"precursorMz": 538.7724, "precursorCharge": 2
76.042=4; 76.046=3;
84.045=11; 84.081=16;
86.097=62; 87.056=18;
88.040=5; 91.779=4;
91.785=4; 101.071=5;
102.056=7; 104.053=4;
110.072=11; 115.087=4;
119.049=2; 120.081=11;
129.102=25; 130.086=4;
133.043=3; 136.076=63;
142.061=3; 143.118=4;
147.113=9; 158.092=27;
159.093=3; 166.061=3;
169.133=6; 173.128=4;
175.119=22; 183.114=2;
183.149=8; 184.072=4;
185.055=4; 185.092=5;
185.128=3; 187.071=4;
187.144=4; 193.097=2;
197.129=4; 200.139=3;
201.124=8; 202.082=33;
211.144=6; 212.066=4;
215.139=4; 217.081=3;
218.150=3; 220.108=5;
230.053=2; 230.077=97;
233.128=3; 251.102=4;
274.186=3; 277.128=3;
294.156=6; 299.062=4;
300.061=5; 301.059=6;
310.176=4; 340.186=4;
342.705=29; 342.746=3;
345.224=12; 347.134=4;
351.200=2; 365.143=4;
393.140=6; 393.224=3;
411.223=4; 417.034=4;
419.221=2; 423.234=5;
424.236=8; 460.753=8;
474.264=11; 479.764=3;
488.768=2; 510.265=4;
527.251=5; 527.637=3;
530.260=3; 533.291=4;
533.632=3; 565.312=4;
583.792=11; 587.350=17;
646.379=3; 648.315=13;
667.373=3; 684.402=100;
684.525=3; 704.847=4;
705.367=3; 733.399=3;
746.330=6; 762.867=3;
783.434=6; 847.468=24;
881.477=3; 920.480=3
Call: [Carbamidomethyl]-GDYPLEAVR
Match confidence: medium
Other possibilities: GD[Carbamidomethyl]YPLEAVR [very low]
These differ only in where the modification sits.
Peak assignments (best match): [(684.402, "y6"), (230.077, "b2"), (136.076, "imm. Y"), (86.097, "imm. L/I"), (202.082, "a2"), (342.705, "y6++"), (158.092, "y1-NH3"), (847.468, "y7"), (175.119, "y1"), (87.056, "a1"), (587.350, "y5"), (345.224, "y3"), (474.264, "y4"), (84.045, "imm. E-H2O"), (424.236, "y7++"), (183.149, "int. PL-CO"), (102.056, "imm. E"), (393.140, "b3"), (211.144, "int. PL"), (88.040, "imm. D"), (411.223, "int. PLEA"), (340.186, "int. PLE"), (365.143, "a3"), (212.066, "b2-H2O"), (274.186, "y2"), (530.260, "precursor-NH3++"), (667.373, "y6-NH3")]

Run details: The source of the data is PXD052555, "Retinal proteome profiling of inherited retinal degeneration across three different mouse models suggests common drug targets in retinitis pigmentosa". Sample: Mus musculus. The peptides result from digestion with trypsin. The mass spectrometer used was Q Exactive, with HCD as the fragmentation method.